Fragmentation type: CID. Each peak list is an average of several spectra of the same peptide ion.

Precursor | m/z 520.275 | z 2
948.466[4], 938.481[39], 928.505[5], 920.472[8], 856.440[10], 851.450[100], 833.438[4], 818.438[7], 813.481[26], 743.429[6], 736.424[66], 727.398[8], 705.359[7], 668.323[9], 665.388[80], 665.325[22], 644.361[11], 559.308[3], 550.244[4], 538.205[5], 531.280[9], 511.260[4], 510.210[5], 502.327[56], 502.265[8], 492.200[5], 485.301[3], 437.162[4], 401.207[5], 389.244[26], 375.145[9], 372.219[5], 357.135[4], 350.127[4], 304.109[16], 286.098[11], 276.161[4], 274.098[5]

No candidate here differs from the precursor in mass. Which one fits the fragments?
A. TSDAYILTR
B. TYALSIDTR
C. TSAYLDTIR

A - TSDAYILTR.

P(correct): 99%
Peak labels: 274.10 (internal SDA), 276.16 (y2), 286.10 (b3-H2O), 304.11 (b3), 350.13 (internal DAY), 357.14 (b4-H2O), 372.22 (y3-NH3), 375.15 (b4), 389.24 (y3), 437.16 (internal SDAY), 485.30 (y4-NH3), 502.33 (y4), 510.21 (a5), 511.26 (p-H2O^2+), 538.21 (b5), 665.39 (y5), 736.42 (y6), 833.44 (y7-H2O), 851.45 (y7), 920.47 (y8-H2O), 938.48 (y8)